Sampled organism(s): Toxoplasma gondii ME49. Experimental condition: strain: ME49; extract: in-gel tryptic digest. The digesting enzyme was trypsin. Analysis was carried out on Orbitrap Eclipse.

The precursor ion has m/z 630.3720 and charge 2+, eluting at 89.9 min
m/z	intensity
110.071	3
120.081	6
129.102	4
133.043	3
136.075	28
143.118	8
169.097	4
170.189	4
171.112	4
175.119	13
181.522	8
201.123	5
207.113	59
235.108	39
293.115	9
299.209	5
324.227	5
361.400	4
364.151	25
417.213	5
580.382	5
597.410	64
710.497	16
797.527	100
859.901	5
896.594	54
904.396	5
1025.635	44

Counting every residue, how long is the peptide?
Residue count: 11.

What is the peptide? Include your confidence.
AYEVSLPLLVR (confident, 99%)

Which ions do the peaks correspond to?
136.075 imm Y | 175.119 y1+ | 201.123 internal SL | 207.113 a2+ | 235.108 b2+ | 293.115 internal YE | 299.209 y5++ | 324.227 internal LPL | 364.151 b3+ | 580.382 y5-NH3+ | 597.410 y5+ | 710.497 y6+ | 797.527 y7+ | 896.594 y8+ | 1025.635 y9+

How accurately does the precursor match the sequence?
That is an error of +0.7 ppm, since the calculated m/z is 630.3715.

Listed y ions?
y1, y5, y6, y7, y8 and y9.

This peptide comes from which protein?
E3 ubiquitin-protein ligase listerin (TGME49_264860, S8EWF0), residues 1105 to 1115.